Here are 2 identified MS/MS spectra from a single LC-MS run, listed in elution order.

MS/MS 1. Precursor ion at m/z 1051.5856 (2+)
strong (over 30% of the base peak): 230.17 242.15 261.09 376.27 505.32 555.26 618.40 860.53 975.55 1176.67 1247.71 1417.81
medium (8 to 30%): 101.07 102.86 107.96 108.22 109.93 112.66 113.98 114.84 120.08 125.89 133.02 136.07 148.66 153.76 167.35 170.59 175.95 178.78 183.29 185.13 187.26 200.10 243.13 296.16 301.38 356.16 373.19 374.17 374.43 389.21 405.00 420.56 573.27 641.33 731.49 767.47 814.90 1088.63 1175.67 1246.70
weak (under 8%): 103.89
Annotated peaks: imm. Q (101.07), internal AL (185.13), internal QA (200.10), intact tag (230.17), internal LQ (242.15), internal EL (243.13), b2 (261.09), b3-H2O (356.16), internal MLQ (373.19), b3 (374.17), y1 (376.27), y2 (505.32), b5-H2O (555.26), b5 (573.27), y3 (618.40), y4 (731.49), y5 (860.53), y6 (975.55), y7 (1088.63), y8 (1175.67), y9 (1246.70)
Rank 1: EMLQALGLASIDELIEK[+229.1629] (confidence 0.99)
Mods: a TMT 6/10/11-plex tag on K17; Calculated mass: 2101.1543 Da; Precursor mass error: +1.1 ppm; Taxon: Felis catus; Order taken from the database: E1-M2, Q4-A5, L6-L8

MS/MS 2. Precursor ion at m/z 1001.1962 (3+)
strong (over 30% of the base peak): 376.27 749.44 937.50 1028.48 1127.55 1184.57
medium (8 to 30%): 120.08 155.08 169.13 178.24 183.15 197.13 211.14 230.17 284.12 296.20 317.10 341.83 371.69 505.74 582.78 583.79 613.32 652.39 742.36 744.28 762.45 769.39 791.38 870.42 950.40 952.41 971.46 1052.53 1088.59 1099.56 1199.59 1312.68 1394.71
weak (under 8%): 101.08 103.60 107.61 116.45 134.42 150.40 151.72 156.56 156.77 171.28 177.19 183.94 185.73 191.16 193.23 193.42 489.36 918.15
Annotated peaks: imm. F (120.08), internal GP (155.08), internal PV-CO (169.13), internal PL-CO (183.15), internal PV (197.13), internal PL (211.14), intact tag (230.17), internal PVV (296.20), y1 (376.27), b3 (613.32), y3 (652.39), b4 (742.36), y4 (749.44), b5 (870.42), y6 (937.50), b6 (971.46), b7 (1028.48), y7 (1052.53), a8 (1099.56), b8 (1127.55), b9 (1184.57), y8 (1199.59), y9 (1312.68), b11 (1394.71)
Rank 1: [+229.1629]-GYYEQTGVGPLPVVLFN[+0.9840]GMPFEK[+229.1629] (confidence 0.99)
Mods: a TMT 6/10/11-plex tag on the N-terminus, deamidation on N17 and a TMT 6/10/11-plex tag on K23; Calculated mass: 3000.5713 Da; Precursor mass error: -1.5 ppm; Taxon: Felis catus; Order taken from the database: G1-Y3, P10-L11, P12-V14, G18-M19, F21-E22

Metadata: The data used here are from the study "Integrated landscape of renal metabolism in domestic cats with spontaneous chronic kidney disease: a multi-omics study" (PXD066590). Organism(s): Felis catus. The peptides result from digestion with trypsin. Note that the instrument was Orbitrap Fusion Lumos.